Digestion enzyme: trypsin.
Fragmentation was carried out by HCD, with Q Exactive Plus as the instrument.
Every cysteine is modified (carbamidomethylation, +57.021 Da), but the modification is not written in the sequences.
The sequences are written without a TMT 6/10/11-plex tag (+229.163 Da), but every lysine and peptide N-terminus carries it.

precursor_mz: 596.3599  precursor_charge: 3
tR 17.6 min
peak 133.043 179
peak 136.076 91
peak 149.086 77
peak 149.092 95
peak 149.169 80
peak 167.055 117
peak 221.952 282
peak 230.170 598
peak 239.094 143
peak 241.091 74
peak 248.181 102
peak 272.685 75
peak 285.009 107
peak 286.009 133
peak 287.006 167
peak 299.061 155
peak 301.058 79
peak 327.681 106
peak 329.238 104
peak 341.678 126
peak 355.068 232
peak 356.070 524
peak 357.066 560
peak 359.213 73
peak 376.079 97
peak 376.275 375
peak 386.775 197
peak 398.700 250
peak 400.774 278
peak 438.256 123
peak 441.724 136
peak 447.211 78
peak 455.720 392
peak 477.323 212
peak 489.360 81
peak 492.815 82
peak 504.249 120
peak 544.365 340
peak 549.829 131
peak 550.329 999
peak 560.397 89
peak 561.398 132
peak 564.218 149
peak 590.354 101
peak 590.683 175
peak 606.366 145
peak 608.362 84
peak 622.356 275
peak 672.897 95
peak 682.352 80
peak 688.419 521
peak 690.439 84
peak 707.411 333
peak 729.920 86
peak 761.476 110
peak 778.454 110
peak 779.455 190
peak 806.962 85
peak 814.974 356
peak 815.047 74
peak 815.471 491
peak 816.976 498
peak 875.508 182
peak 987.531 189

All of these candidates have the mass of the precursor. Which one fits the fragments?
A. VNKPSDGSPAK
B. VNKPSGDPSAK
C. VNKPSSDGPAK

A, i.e. VNKPSDGSPAK.

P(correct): 99%
Peak assignments: y1 +K at 376.275; y3 +PA at 544.365; y3^2+ at 272.685; y5 +GS at 688.419; y8 +PSD at 987.531; y9^2+ +K at 672.897; y10^2+ +N at 729.920; b1 +V at 329.238; b3^2+ +NK at 400.774; b5^2+ +PS at 492.815; b6^2+ +D at 550.329; b8^2+ +GS at 622.356; p-18^3+ at 590.354; p-17^3+ at 590.683; tag ion at 230.170